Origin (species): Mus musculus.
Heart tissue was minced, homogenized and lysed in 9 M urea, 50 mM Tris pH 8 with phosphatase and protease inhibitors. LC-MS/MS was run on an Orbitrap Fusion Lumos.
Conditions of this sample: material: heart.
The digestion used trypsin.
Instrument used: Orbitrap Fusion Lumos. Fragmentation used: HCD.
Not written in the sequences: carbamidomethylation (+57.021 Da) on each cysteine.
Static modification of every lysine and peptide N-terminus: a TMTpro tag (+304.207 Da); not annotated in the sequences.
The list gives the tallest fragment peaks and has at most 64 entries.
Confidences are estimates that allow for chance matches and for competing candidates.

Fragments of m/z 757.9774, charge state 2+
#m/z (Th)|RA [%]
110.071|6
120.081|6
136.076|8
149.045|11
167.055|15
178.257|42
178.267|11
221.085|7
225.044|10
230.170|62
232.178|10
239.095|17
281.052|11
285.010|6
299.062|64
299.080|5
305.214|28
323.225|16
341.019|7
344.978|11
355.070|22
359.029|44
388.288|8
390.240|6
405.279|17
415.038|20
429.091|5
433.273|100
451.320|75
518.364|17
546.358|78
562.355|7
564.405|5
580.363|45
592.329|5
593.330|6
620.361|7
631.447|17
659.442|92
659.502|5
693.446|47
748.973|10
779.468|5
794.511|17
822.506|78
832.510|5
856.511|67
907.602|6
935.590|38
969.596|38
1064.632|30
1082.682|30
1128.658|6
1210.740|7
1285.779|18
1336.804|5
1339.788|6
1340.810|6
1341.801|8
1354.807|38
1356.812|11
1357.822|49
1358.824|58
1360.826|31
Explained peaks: 451.320 [y1+ +K], 580.363 [y2+ +E], 693.446 [y3+ +L], 856.511 [y4+ +Y], 969.596 [y5+ +L], 1082.682 [y6+ +L], 433.273 [b1+ +Q], 546.358 [b2+ +L], 659.442 [b3+ +L], 822.506 [b4+ +Y], 935.590 [b5+ +L], 1064.632 [b6+ +E], 562.355 [y2-H2O+], 405.279 [a1+], 518.364 [a2+], 631.447 [a3+], 794.511 [a4+], 748.973 [prec-H2O++], 390.240 [internal LLY], 136.076 [Y immonium], 305.214 [whole tag]
Peptide matches: {"QLLYLEK": "near certain, 99%"}
Elemental formula: C59[13C]14H121N11[15N]4O18
Theoretical neutral mass: 1513.9365 Da
Mass error: +2.5 ppm
Cleavages seen: 6 of 6
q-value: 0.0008
Residues the ladder does not order: none